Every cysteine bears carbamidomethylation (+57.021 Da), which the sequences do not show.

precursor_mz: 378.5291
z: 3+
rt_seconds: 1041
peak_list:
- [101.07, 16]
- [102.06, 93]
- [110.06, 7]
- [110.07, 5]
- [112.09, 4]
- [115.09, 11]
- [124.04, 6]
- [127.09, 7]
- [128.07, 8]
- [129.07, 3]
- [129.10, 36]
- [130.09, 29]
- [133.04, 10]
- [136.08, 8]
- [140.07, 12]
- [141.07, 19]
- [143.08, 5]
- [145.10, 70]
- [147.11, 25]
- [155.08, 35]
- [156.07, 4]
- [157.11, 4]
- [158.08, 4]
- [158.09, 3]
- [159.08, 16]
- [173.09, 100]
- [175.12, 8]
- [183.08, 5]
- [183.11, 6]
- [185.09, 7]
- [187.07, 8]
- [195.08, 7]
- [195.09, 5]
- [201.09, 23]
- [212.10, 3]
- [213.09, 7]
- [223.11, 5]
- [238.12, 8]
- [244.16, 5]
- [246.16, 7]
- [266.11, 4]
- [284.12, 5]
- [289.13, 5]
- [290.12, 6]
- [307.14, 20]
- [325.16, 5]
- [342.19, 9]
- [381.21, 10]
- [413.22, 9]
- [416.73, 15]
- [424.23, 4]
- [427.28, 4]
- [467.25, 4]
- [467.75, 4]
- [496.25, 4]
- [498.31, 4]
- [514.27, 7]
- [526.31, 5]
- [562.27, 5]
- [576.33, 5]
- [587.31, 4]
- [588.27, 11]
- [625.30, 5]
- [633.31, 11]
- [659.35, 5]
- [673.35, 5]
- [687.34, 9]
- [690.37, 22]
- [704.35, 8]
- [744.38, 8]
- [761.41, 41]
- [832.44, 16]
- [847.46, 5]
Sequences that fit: {"AETAANRICK": "secure, 99%"}
Elemental formula: C45H80N16O16S; Theoretical neutral mass: 1132.5659 Da; Bond coverage: 7 of 9; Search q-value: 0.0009
Annotated peaks:
102.06 → E immonium
112.09 → R-NH3 immonium
129.10 → y1-H2O
130.09 → y1-NH3
133.04 → C(cam) immonium
147.11 → y1
173.09 → a2
183.08 → b2-H2O
201.09 → b2
284.12 → b3-H2O
289.13 → y2-H2O
290.12 → y2-NH3
307.14 → y2
342.19 → internal-ANR
381.21 → y6^2
413.22 → internal-AANR
416.73 → y7^2
467.25 → y8^2
467.75 → y8^2 isotope
576.33 → y4
673.35 → y5-NH3
690.37 → y5
744.38 → y6-NH3
761.41 → y6
832.44 → y7

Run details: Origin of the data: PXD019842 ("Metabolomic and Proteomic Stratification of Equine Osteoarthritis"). Sample: Equus caballus. Sample conditions: material: synovial fluid; extract: ProteoMiner depleted. Digested with trypsin. Instrument = Q Exactive.